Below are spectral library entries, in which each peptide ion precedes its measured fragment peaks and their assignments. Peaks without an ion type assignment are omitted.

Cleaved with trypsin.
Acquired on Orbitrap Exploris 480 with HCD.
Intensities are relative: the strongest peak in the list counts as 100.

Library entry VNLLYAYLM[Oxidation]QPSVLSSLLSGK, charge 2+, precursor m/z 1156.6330
-----
1873.987; 13% "y17 isotope"
1872.982; 9% "y17"
1808.989; 7% "y17-CH4SO"
1709.926; 18% "y16"
1645.925; 12% "y16-CH4SO"
1638.882; 23% "y15"
1574.877; 14% "y15-CH4SO"
1475.812; 23% "y14"
1411.817; 16% "y14-CH4SO"
1362.731; 29% "y13"
1298.729; 17% "y13-CH4SO"
1215.694; 20% "y12"
1198.670; 21% "y12-NH3"
1197.688; 8% "y12-H2O"
1097.574; 4% "b9"
1087.635; 100% "y11"
1069.630; 6% "y11-H2O"
990.583; 6% "y10"
950.531; 6% "b8"
933.503; 4% "b8-NH3"
903.557; 7% "y9"
837.450; 11% "b7"
820.426; 7% "b7-NH3"
804.484; 25% "y8"
691.400; 28% "y7"
674.388; 16% "b6"
657.362; 10% "b6-NH3"
604.366; 15% "y6"
603.355; 8% "b5"
586.329; 6% "b5-NH3"
517.340; 7% "y5"
504.280; 10% "internal NLLY"
440.287; 17% "b4"
424.190; 4% "internal YLM[Oxidation]"
404.251; 16% "y4"
398.170; 7% "internal YAY"
389.185; 5% "internal LM[Oxidation]Q"
348.191; 10% "internal LYA"
341.218; 24% "internal NLL"
327.202; 78% "b3"
291.166; 30% "y3"
277.154; 8% "internal LY"
276.101; 7% "internal M[Oxidation]Q"
261.125; 4% "internal LM[Oxidation]"
249.159; 4% "internal LY-CO"
235.108; 7% "internal YA"
228.134; 15% "internal NL"
227.175; 9% "internal LL"
226.119; 5% "internal QP"
214.118; 71% "b2"
204.134; 12% "y2"
200.139; 7% "internal NL-CO"
199.180; 7% "internal LL-CO"
197.092; 5% "b2-NH3"
186.124; 4% "a2"
147.113; 7% "y1"
136.076; 19% "immonium Y"
129.102; 9% "y1-H2O"
-----
Probability: 0.99